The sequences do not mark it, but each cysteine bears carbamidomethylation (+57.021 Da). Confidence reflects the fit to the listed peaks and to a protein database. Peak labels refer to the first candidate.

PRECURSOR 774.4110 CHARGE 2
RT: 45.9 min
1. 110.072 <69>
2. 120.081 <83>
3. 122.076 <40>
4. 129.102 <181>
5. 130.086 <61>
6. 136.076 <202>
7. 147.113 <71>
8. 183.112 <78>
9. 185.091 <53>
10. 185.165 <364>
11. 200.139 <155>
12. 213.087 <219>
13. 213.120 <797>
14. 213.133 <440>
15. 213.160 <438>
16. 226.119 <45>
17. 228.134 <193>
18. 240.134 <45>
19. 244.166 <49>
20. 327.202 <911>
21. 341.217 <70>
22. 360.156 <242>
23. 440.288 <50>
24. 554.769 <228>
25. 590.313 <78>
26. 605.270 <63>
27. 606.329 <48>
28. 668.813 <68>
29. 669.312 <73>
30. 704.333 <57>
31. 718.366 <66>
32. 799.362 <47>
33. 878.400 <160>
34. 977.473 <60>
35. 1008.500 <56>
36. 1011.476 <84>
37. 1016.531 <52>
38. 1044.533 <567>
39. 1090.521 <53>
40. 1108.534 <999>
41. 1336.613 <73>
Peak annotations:
ion	m/z
y1 +K	147.113
y8	1011.476
y9 +P	1108.534
y9^2	554.769
b2 +VL	213.160
b3 +N	327.202
b4 +L	440.288
y1-H2O	129.102
y1-NH3	130.086
y9-CH4SO	1044.533
y9-H2O	1090.521
a2	185.165
int. LN-CO	200.139
int. LN	228.134
int. LNL	341.217
immonium Y	136.076
Interpretation: VLNLPPNTIM[Oxidation]EYK
Match probability: 0.90
Mods: oxidation on M10; Chemical formula: C70H114N16O21S; Error: +0.6 ppm; Matched intensity: 60%; Bonds covered: 5 of 12; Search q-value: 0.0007; Neutral mass: 1546.807 Da
Apparently also in the isolation window: VIPDFVCQGGDITK (2+), giving y6 590.313, y8 878.400, y9 977.473, y12 1336.613

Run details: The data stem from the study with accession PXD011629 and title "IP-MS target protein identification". Recorded for this sample: material: SDS-PAGE gel band of immunoprecipitate; treatment: immunoprecipitation with monoclonal antibody; extract: antibody pull-down, in-gel digest. Digestion protease: trypsin. Fragmentation type: HCD.